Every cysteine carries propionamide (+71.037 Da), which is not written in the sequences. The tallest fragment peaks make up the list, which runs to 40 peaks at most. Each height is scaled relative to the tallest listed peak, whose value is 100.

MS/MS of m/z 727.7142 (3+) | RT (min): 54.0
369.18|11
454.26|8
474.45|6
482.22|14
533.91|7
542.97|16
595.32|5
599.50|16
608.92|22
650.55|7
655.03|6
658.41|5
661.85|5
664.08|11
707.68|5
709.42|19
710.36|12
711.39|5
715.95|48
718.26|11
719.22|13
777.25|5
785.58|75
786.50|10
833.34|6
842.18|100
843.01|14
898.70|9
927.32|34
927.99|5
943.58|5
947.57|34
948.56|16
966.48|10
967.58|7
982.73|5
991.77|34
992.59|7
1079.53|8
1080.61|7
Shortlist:
#1 QAEGLLDQEIHPTVIAAGYR: 99%
PTMs: none
Elemental formula: C96H153N27O31
Precursor error: -0.8 ppm
Backbone bonds with an ion: 9 of 19
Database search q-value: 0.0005
Order taken from the database: Q1-A2, D7-Q8, E9-I10, P12-V14, I15-R20
Labelled peaks: 369.18 b4-NH3; 474.45 y9^2+; 482.22 b5-NH3; 533.91 y10-H2O^2+; 542.97 y10^2+; 595.32 b6-NH3; 599.50 y11^2+ or y16^3+; 608.92 b11-H2O^2+; 650.55 y6; 655.03 y12-H2O^2+; 664.08 y12^2+; 709.42 b7-H2O; 785.58 y14^2+; 842.18 y15^2+; 898.70 y16^2+; 927.32 y17^2+; 947.57 y9; 948.56 y9 isotope; 966.48 b9-H2O; 967.58 b9-H2O isotope; 982.73 y18-H2O^2+; 991.77 y18^2+; 1079.53 b10-H2O; 1080.61 b10-H2O isotope

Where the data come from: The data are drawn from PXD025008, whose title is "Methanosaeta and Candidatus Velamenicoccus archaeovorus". Sample conditions: run type: fraction series; organism: Methanosaeta and Candidatus Velamenicoccus archaeovorus (enrichment culture); material: cells; medium: methanogenic medium with limonene as carbon source; fraction: gel slice 01. enzyme=trypsin. Instrument: LTQ Orbitrap Velos; fragmentation: CID. MS2 resolution: low (0.5 m/z tolerance).